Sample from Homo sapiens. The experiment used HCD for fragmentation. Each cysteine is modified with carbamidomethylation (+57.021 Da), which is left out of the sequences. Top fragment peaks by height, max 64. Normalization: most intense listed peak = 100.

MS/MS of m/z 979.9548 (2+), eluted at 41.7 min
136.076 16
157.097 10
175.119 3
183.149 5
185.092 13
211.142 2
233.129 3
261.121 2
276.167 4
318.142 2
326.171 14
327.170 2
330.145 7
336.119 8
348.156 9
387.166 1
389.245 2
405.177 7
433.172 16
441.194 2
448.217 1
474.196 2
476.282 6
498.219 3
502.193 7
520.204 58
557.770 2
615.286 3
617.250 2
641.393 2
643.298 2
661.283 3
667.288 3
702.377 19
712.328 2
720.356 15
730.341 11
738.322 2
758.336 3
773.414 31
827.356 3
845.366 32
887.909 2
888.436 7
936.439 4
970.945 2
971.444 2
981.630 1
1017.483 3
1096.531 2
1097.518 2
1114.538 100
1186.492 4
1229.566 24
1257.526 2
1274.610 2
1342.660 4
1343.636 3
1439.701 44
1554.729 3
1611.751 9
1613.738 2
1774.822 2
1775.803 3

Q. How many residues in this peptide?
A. The peptide has 18 residues.

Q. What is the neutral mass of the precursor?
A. 1957.895 Da, i.e. (m/z − 1.00728) × 2.

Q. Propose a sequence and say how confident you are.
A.
1) SPYGDPIDPEDAPESITR 0.99

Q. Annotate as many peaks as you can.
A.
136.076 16 Imm-Y
157.097 10 a2
175.119 3 y1
183.149 5 unknown
185.092 13 b2
211.142 2 unknown
233.129 3 internal PY-CO
261.121 2 internal PY
276.167 4 y2
318.142 2 unknown
326.171 14 internal DPI
327.170 2 unknown
330.145 7 b3-H2O
336.119 8 internal YGD
348.156 9 b3
387.166 1 b4-H2O
389.245 2 unknown
405.177 7 b4
433.172 16 internal PYGD
441.194 2 unknown
448.217 1 unknown
474.196 2 unknown
476.282 6 y4
498.219 3 unknown
502.193 7 b5-H2O
520.204 58 b5
557.770 2 y10(2+)
615.286 3 y11(2+)
617.250 2 unknown
641.393 2 unknown
643.298 2 unknown
661.283 3 unknown
667.288 3 unknown
702.377 19 y6
712.328 2 b7-H2O
720.356 15 y13(2+)
730.341 11 b7
738.322 2 unknown
758.336 3 unknown
773.414 31 y7
827.356 3 b8-H2O
845.366 32 b8
887.909 2 y16(2+)
888.436 7 y8
936.439 4 y17(2+)
970.945 2 precursor-H2O(2+)
971.444 2 precursor-NH3(2+)
981.630 1 unknown
1017.483 3 y9
1096.531 2 y10-H2O
1097.518 2 y10-NH3
1114.538 100 y10
1186.492 4 b11
1229.566 24 y11
1257.526 2 b12
1274.610 2 unknown
1342.660 4 y12
1343.636 3 unknown
1439.701 44 y13
1554.729 3 y14
1611.751 9 y15
1613.738 2 unknown
1774.822 2 y16
1775.803 3 unknown